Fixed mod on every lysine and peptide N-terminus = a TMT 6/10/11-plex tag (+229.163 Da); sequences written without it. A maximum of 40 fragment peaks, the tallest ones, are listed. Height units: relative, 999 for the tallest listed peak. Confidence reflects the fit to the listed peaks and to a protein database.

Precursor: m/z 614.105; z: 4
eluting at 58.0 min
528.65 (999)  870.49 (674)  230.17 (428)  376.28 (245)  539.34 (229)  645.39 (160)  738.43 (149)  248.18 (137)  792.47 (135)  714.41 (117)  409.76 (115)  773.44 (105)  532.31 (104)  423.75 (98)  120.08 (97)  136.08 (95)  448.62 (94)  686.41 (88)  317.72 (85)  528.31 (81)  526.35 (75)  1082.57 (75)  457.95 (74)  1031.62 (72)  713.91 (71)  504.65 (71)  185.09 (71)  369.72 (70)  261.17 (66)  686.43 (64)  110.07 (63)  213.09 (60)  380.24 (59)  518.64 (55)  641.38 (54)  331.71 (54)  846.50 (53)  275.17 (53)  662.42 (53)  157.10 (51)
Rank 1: RYLPSPAKPDPSFYK
Conf.: 99%
Competing matches: none found
Formula: C108[13C]12H184N23[15N]3O28; Monoisotopic mass: 2452.4087 Da; Observed mass: 2452.391 Da; Order taken from the database: R1-Y2, P6-K8, P9-D10
Assignments: y1 (376.28), y2 (539.34), y3 (686.41), y4 (773.44), y5 (870.49), y7 (1082.57), b2^2 (275.17), b3 (662.42), b3^2 (331.71), b4^2 (380.24), b5 (846.50), b5^2 (423.75), b8^2 (686.43), b8^3 (457.95), b10^2 (792.47), b10^3 (528.65), b2-NH3 (532.31), b3-NH3 (645.39), int. PS-CO (157.10), int. PS (185.09), int. PD (213.09), int. PAK (526.35), int. AKPD (641.38), int. PAKPD (738.43), imm. F (120.08), imm. Y (136.08), tag ion (230.17)

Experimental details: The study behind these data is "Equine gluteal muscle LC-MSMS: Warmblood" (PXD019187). Organism(s): Equus caballus. The sample: strain: Warmblood; material: gluteus medius muscle; mixed groups: myofibrillar myopathy and control horses in one TMT10 set; extract: RIPA buffer protein extract, tryptic peptides. The peptides result from digestion with trypsin. Instrument for these spectra: Q Exactive HF.